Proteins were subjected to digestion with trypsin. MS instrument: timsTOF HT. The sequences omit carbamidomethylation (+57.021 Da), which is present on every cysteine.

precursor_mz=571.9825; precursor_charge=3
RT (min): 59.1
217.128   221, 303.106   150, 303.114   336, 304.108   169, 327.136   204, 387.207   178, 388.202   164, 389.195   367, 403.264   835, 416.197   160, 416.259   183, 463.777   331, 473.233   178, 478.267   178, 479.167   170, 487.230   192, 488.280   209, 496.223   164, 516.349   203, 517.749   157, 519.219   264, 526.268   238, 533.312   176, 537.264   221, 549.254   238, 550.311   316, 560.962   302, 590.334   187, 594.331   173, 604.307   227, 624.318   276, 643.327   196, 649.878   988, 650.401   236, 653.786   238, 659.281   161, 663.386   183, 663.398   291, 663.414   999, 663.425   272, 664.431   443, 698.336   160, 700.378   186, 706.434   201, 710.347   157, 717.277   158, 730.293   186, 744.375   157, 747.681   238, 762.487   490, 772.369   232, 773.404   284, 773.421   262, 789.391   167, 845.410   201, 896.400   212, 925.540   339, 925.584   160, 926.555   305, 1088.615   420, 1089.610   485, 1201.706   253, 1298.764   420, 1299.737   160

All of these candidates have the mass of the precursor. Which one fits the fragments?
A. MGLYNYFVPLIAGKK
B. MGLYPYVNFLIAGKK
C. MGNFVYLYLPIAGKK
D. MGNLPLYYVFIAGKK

Candidate D, MGNLPLYYVFIAGKK.

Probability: 0.99
Ion assignments:
m/z 403.264: y4
m/z 516.349: y5
m/z 663.414: y6
m/z 762.487: y7
m/z 925.540: y8
m/z 1088.615: y9
m/z 1201.706: y10
m/z 1298.764: y11
m/z 649.878: y11++
m/z 706.434: y12++
m/z 303.114: b3
m/z 416.197: b4
m/z 789.391: b7
m/z 496.223: b5-NH3
m/z 772.369: b7-NH3
m/z 388.202: a4
m/z 1089.610: y9 isotope